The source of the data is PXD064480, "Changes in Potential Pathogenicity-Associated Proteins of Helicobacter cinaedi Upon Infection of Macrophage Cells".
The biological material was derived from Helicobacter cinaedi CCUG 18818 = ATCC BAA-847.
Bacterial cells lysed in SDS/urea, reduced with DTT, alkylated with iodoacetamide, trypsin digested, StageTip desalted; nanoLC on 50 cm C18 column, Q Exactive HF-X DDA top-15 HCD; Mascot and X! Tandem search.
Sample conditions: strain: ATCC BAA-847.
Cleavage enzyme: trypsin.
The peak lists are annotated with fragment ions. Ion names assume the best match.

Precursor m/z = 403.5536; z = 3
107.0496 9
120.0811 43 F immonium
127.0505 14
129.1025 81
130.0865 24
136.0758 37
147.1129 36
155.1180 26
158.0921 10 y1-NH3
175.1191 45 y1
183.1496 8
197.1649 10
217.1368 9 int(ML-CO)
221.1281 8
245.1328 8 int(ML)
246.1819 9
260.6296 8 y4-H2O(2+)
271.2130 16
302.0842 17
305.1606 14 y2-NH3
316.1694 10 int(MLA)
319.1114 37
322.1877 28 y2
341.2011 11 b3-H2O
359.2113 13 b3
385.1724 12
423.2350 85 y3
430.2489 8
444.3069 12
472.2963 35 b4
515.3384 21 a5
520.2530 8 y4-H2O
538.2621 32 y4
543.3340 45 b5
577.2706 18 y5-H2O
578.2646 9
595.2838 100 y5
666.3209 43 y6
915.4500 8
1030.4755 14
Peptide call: KVMLAAGDTFR
Confidence: 99%
Competing matches: none
Modified residues: none
Formula: C53H89N15O15S
Theoretical neutral mass: 1207.6383 Da
Precursor error: +0.5 ppm
Bonds covered: 8 of 10
Protein match: Signal recognition particle receptor FtsY (ftsY, A0AAI8ML72)
Protein positions: 116-126